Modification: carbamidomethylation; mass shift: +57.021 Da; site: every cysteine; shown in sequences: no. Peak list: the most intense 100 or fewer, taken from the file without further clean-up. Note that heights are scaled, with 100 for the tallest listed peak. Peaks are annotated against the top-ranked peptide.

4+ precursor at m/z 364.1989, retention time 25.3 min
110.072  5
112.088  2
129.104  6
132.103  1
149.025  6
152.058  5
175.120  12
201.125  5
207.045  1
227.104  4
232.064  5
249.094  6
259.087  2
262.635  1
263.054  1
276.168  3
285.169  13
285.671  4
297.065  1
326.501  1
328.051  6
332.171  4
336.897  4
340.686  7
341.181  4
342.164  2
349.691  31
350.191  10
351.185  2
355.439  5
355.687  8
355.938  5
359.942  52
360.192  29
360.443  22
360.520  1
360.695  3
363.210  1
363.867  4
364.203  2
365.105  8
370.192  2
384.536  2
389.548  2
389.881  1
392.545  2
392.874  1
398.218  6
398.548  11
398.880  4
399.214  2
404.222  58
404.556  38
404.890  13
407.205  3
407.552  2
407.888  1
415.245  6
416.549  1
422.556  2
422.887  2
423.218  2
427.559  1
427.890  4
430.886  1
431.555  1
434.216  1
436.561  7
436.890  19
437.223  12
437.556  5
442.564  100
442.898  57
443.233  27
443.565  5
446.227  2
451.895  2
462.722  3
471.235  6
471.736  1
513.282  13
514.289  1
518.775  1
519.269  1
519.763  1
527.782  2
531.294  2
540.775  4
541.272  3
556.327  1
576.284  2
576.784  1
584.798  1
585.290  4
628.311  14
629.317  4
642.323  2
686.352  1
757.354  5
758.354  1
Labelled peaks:
- H immonium, 110.07
- R-NH3 immonium, 112.09
- y1, 175.12
- b2-NH3, 227.10
- y4-H2O^2, 276.17
- y4^2, 285.17
- y4^2 13C, 285.67
- y5-H2O^2, 340.69
- y5-NH3^2, 341.18
- y5^2, 349.69
- y5^2 13C, 350.19
- prec-NH3^4, 359.94
- prec-NH3^4 13C, 360.19
- prec-NH3^4 13C2, 360.44
- prec-NH3^4 13C3, 360.70
- b6-NH3^2, 370.19
- y9^3, 404.22
- y9^3 13C, 404.56
- y9^3 13C2, 404.89
- y6^2, 407.21
- y3-NH3, 415.25
- y10^3, 442.56
- y10^3 13C, 442.90
- y10^3 13C2, 443.23
- y10^3 13C3, 443.57
- y7-NH3^2, 462.72
- y7^2, 471.24
- y7^2 13C, 471.74
- internal DLRQ, 513.28
- internal DLRQ 13C, 514.29
- y8-NH3^2, 540.78
- y8-NH3^2 13C, 541.27
Best candidate: KDLRQDEHTRR (99%)
PTMs: none
Monoisotopic mass: 1452.7546 Da
Matched intensity: 70%
Backbone bonds with an ion: 7 of 10
Observed mass: 1452.766 Da
Residues the ladder does not order: L3-R4, H8-R10

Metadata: The analysed material came from Homo sapiens. Digestion: trypsin. Tandem mass spectra were obtained by HCD.